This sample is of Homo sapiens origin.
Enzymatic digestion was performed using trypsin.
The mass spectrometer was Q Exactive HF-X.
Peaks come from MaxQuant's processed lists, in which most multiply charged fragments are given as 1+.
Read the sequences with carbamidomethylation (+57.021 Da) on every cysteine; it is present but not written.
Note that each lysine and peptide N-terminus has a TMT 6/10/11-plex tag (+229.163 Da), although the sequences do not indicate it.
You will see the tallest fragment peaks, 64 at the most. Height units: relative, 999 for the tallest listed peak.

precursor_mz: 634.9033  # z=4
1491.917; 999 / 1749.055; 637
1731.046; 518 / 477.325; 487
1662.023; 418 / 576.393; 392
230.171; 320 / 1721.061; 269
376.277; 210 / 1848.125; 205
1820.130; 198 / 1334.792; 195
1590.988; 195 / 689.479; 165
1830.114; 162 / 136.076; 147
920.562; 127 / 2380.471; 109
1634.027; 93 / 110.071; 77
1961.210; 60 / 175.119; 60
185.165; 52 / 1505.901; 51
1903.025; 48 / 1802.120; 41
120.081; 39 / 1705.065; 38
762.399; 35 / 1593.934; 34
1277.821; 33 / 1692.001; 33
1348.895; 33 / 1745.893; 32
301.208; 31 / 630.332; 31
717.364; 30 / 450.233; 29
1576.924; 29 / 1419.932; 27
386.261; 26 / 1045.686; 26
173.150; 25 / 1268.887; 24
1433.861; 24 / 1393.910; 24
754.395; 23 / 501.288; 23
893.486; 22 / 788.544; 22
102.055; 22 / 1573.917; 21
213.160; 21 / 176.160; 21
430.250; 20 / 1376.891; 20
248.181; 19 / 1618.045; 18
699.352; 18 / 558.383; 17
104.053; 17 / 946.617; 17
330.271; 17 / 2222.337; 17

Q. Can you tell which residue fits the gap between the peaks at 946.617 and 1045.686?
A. That is a gap of 99.069, so it matches valine (V) (residue mass 99.068).

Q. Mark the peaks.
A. 376.277 is y1 | 477.325 is y2 | 576.393 is y3 | 689.479 is y4 | 788.544 is y5 | 946.617 is y7 | 1045.686 is y8 | 301.208 is b1 | 920.562 is b4 | 1277.821 is b5 | 1376.891 is b6 | 1491.917 is b7 | 1590.988 is b8 | 1662.023 is b9 | 1749.055 is b10 | 1848.125 is b11 | 1961.210 is b12 | 558.383 is y3-H2O | 386.261 is y5-NH3++ | 1731.046 is b10-H2O | 1830.114 is b11-H2O | 1348.895 is a6 | 1634.027 is a9 | 1721.061 is a10 | 1820.130 is a11 | 185.165 is VI-CO internal | 213.160 is VI internal | 120.081 is Imm-F | 230.171 is cleaved tag

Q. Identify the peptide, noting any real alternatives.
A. AFKDKVDVASVIVTK - 0.99

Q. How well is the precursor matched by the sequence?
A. A theoretical m/z of 634.9026 puts the error at +1.2 ppm.

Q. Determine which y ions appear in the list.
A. y1, y2, y3, y4, y5, y7 and y8.

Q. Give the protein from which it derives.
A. Signal recognition particle subunit SRP54 (SRP54, P61011), residues 235 to 249.

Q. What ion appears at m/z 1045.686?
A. m/z 1045.686 is labelled y8, which refers to the last 8 residues (VASVIVTK), charge 1+.